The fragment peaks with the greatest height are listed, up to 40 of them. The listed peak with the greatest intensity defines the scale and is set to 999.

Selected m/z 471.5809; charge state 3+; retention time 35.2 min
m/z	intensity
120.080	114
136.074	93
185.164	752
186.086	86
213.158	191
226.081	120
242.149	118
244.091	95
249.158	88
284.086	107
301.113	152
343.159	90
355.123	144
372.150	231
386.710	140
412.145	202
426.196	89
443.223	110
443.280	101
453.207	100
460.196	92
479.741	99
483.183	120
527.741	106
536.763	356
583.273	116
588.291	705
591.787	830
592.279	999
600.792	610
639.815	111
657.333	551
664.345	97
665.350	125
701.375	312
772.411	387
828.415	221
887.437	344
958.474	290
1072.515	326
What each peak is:
| m/z | ion |
|---|---|
| 592.279 | y10-NH3^2 |
| 591.787 | y10-H2O^2 |
| 185.164 | a2 |
| 588.291 | y4 |
| 600.792 | y10^2 |
| 657.333 | y11^2 |
| 772.411 | y6 |
| 536.763 | y9^2 |
| 887.437 | y7 |
| 1072.515 | y9 |
| 701.375 | y5 |
| 958.474 | y8 |
| 372.150 | internal NADA |
| 213.158 | b2 |
| 301.113 | internal NAD |
| 386.710 | y6^2 |
| 242.149 | internal LQ |
| 479.741 | y8^2 |
| 186.086 | internal NA |
Call: VLQNADAIGC(+125.05)RK
Reliability: 0.99
Elemental formula: C59H101N19O19S; Theoretical neutral mass: 1411.7242 Da; Matched intensity: 75%; Bonds covered: 8 of 11; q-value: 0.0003; Residues the ladder does not order: G9-K12

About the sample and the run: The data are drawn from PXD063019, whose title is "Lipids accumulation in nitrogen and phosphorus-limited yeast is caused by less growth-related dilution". The study covers Yarrowia lipolytica and Rhodotorula toruloides. Digested with trypsin. Spectra were acquired by HCD fragmentation.